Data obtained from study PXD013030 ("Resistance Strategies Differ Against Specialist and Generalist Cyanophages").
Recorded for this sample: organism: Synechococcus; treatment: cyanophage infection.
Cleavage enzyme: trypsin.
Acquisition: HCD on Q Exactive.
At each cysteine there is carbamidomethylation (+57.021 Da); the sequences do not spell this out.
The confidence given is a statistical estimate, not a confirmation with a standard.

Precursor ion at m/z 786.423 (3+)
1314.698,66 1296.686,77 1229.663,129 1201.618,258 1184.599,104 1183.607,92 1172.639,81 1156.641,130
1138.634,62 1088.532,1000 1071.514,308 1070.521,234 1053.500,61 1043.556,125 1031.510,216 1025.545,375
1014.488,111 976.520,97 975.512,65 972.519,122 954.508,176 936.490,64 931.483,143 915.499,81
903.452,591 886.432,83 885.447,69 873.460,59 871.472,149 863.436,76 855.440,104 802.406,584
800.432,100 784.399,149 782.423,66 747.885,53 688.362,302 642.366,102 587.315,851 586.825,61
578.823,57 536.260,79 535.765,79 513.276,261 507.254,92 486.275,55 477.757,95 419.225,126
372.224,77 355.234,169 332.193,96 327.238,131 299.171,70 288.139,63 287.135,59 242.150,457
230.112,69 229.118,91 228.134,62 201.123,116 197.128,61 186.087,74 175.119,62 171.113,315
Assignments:
332.193 → y4
419.225 → y5 +S
587.315 → y7 +PA
688.362 → y8 +T
802.406 → y9 +N
903.452 → y10 +T
1031.510 → y11 +Q
1088.532 → y12 +G
1201.618 → y13 +I
1314.698 → y14 +L
936.490 → y20^2+
171.113 → b2 +AV
242.150 → b3 +A
355.234 → b4 +I
486.275 → b5 +M
642.366 → b6 +K[+27.9949]
800.432 → b8 +SA
871.472 → b9 +A
972.519 → b10 +T
1043.556 → b11 +A
1156.641 → b12 +L
578.823 → b12^2+
201.123 → y2-NH3
784.399 → y9-H2O
885.447 → y10-H2O
886.432 → y10-NH3
1014.488 → y11-NH3
507.254 → y11-H2O^2+
1070.521 → y12-H2O
1071.514 → y12-NH3
535.765 → y12-H2O^2+
536.260 → y12-NH3^2+
1183.607 → y13-H2O
1184.599 → y13-NH3
1296.686 → y14-H2O
782.423 → b8-H2O
954.508 → b10-H2O
477.757 → b10-H2O^2+
1025.545 → b11-H2O
513.276 → b11-H2O^2+
1138.634 → b12-H2O
327.238 → a4
186.087 → internal GQ
230.112 → internal QT
287.135 → internal GQT
288.139 → internal MK[+27.9949]
299.171 → internal IGQ
Interpretation: AVAIMK[+27.9949]SAATALIGQTNTPASGGAK
Match confidence: likely
Other possibilities: AVAIMKS[+27.9949]AATALIGQTNTPASGGAK [long shot]
Positional isomers that this scan does not fully resolve.
Precursor neutral mass: 2356.247 Da